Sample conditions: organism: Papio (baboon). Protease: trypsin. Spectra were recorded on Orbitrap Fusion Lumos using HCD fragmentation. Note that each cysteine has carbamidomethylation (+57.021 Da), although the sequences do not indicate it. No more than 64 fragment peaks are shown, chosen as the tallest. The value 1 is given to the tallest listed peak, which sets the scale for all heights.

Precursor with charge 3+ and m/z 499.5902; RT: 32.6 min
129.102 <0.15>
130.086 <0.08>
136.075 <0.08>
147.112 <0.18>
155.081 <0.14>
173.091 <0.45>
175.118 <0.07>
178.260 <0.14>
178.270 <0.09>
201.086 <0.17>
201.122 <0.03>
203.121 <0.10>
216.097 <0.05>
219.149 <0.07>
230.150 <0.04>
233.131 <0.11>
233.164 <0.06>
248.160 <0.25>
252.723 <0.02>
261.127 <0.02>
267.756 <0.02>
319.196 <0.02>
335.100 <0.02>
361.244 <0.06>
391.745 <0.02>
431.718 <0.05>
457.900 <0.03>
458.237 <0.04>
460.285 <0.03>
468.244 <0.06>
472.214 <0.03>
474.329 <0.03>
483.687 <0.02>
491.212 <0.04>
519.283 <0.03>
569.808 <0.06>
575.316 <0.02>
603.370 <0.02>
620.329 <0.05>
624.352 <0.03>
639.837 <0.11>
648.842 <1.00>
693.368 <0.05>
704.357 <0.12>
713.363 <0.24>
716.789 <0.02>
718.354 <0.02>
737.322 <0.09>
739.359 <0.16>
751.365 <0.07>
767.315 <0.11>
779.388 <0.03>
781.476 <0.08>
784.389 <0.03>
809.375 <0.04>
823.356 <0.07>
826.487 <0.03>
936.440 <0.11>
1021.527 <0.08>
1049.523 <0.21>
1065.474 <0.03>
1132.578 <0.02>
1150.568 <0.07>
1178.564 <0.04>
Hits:
* AEGTTYRDELLTK	very high
Chemical formula: C64H105N17O24 | Monoisotopic mass: 1495.7518 Da | Precursor error: -2.0 ppm | Bond coverage: 10 of 12 | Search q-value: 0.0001 | Protein: AP-3 complex subunit delta (AP3D1, A0A0A0MVH6) | Position in protein: 387-399 | Measured neutral mass: 1495.749 Da | Residues the ladder does not order: Y6-D8
Explained peaks: 147.112 (y1) | 248.160 (y2) | 361.244 (y3) | 474.329 (y4) | 603.370 (y5) | 519.283 (y8 2+) | 569.808 (y9 2+) | 620.329 (y10 2+) | 648.842 (y11 2+) | 713.363 (y12 2+) | 201.086 (b2) | 129.102 (y1-H2O) | 130.086 (y1-NH3) | 230.150 (y2-H2O) | 639.837 (y11-H2O 2+) | 704.357 (y12-H2O 2+) | 173.091 (a2) | 136.075 (imm. Y)